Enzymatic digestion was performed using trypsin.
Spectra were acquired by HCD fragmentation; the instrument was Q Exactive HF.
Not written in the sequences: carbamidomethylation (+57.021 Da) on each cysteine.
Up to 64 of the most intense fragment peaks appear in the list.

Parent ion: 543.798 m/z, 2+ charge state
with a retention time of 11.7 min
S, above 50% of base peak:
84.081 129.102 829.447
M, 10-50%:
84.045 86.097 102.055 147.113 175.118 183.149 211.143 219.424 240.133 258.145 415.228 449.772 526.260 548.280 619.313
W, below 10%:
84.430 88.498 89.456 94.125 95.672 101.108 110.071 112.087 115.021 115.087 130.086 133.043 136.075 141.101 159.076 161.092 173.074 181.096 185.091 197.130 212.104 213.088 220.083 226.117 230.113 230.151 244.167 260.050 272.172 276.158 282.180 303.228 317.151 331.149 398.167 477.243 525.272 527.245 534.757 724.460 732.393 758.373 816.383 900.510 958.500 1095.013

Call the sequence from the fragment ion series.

The precursor at m/z 543.798, charge 2+, has a neutral mass of 1085.581 Da.

y ladder from the C-terminus, baseline water + proton = 19.018:
y1 175.118: +156.100 = R
y(n) 477.243: +302.125 = residues left unassigned
y(n) 548.280: +71.037 = A
y(n) 619.313: +71.033 = A
y(n) 732.393: +113.080 = L/I
y(n) 829.447: +97.054 = P
y(n) 958.500: +129.053 = E
Last y ion to whole peptide (MH+): 128.09 = K

These steps get as far as KEPLAA[302.125 Da]R, leaving the gaps open. L is written for L/I.

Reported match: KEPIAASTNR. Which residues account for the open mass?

302.125 Da is STN, whose residues add up to 302.123.
The whole peptide comes to 1085.583 Da, against 1085.581 measured.

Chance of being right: 99%
Interpreted peaks: [(175.118, "y1"), (477.243, "y4"), (548.280, "y5"), (619.313, "y6"), (732.393, "y7"), (829.447, "y8"), (415.228, "y8 2+"), (958.500, "y9"), (258.145, "b2"), (240.133, "b2-H2O"), (101.108, "a1"), (230.151, "a2"), (212.104, "int. AAS-H2O"), (230.113, "int. AAS"), (282.180, "int. PIA"), (84.045, "imm E-H2O"), (84.081, "imm K-NH3"), (86.097, "imm L/I"), (102.055, "imm E"), (112.087, "imm R-NH3")]